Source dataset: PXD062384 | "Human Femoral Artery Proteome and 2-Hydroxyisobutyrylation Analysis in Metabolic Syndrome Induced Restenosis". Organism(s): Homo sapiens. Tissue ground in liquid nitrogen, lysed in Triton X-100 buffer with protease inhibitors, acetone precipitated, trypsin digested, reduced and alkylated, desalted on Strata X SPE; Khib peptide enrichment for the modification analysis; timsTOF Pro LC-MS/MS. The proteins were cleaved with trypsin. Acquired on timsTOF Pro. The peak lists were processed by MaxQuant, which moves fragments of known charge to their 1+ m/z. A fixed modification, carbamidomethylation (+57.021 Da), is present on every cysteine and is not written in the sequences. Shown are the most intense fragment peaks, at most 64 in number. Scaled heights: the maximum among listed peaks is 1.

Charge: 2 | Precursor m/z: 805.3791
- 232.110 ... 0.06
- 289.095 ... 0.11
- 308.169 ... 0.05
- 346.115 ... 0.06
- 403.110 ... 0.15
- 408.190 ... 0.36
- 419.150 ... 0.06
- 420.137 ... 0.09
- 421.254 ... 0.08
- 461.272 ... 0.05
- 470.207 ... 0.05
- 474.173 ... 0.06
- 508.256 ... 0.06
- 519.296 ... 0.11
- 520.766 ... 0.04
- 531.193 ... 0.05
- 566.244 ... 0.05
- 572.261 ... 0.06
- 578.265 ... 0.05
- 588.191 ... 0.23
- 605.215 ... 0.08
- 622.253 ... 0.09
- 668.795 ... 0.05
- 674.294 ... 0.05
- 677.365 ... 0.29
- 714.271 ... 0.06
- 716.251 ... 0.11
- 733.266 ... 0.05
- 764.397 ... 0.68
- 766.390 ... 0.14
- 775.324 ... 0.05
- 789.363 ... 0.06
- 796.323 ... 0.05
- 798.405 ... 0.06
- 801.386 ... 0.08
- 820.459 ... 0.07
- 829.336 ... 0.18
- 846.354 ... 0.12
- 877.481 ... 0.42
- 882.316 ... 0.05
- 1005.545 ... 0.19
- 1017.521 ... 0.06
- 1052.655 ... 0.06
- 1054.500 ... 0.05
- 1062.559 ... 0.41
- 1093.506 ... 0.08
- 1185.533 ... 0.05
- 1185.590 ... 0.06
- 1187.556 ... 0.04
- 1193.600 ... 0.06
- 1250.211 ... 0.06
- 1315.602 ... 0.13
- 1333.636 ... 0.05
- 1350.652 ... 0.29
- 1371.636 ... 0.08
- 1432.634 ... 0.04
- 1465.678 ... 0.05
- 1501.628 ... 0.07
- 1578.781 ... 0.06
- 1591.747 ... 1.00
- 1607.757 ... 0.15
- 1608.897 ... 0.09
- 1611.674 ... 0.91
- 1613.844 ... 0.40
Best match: QMCQGQLSGIVCTK
Confidence: near certain
Runners-up: none
Chemical formula: C64H112N20O22S3
Explained intensity: 44%
Bonds covered: 8 of 13
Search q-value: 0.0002
Source protein: Fibrillin-1 (FBN1, P35555)
Protein positions: 193-206
Taxon: Homo sapiens
Termini: one end was not made by the enzyme
Matched peaks:
- 232.110 ... 0.06 [a2]
- 289.095 ... 0.11 [int. CQ]
- 308.169 ... 0.05 [unknown]
- 346.115 ... 0.06 [int. CQG]
- 403.110 ... 0.15 [b3-NH3]
- 408.190 ... 0.36 [y3]
- 419.150 ... 0.06 [unknown]
- 420.137 ... 0.09 [b3]
- 421.254 ... 0.08 [unknown]
- 461.272 ... 0.05 [unknown]
- 470.207 ... 0.05 [unknown]
- 474.173 ... 0.06 [int. CQGQ]
- 508.256 ... 0.06 [unknown]
- 519.296 ... 0.11 [unknown]
- 520.766 ... 0.04 [unknown]
- 531.193 ... 0.05 [unknown]
- 566.244 ... 0.05 [unknown]
- 572.261 ... 0.06 [unknown]
- 578.265 ... 0.05 [unknown]
- 588.191 ... 0.23 [b5-NH3]
- 605.215 ... 0.08 [b5]
- 622.253 ... 0.09 [unknown]
- 668.795 ... 0.05 [unknown]
- 674.294 ... 0.05 [unknown]
- 677.365 ... 0.29 [y6]
- 714.271 ... 0.06 [unknown]
- 716.251 ... 0.11 [b6-NH3]
- 733.266 ... 0.05 [unknown]
- 764.397 ... 0.68 [y7]
- 766.390 ... 0.14 [unknown]
- 775.324 ... 0.05 [unknown]
- 789.363 ... 0.06 [unknown]
- 796.323 ... 0.05 [unknown]
- 798.405 ... 0.06 [unknown]
- 801.386 ... 0.08 [unknown]
- 820.459 ... 0.07 [unknown]
- 829.336 ... 0.18 [b7-NH3]
- 846.354 ... 0.12 [b7]
- 877.481 ... 0.42 [y8]
- 882.316 ... 0.05 [unknown]
- 1005.545 ... 0.19 [y9]
- 1017.521 ... 0.06 [unknown]
- 1052.655 ... 0.06 [unknown]
- 1054.500 ... 0.05 [unknown]
- 1062.559 ... 0.41 [y10]
- 1093.506 ... 0.08 [unknown]
- 1185.533 ... 0.05 [b11-NH3]
- 1185.590 ... 0.06 [unknown]
- 1187.556 ... 0.04 [unknown]
- 1193.600 ... 0.06 [unknown]
- 1250.211 ... 0.06 [unknown]
- 1315.602 ... 0.13 [unknown]
- 1333.636 ... 0.05 [unknown]
- 1350.652 ... 0.29 [y12]
- 1371.636 ... 0.08 [unknown]
- 1432.634 ... 0.04 [unknown]
- 1465.678 ... 0.05 [unknown]
- 1501.628 ... 0.07 [unknown]
- 1578.781 ... 0.06 [unknown]
- 1591.747 ... 1.00 [unknown]
- 1607.757 ... 0.15 [unknown]
- 1608.897 ... 0.09 [unknown]
- 1611.674 ... 0.91 [unknown]
- 1613.844 ... 0.40 [unknown]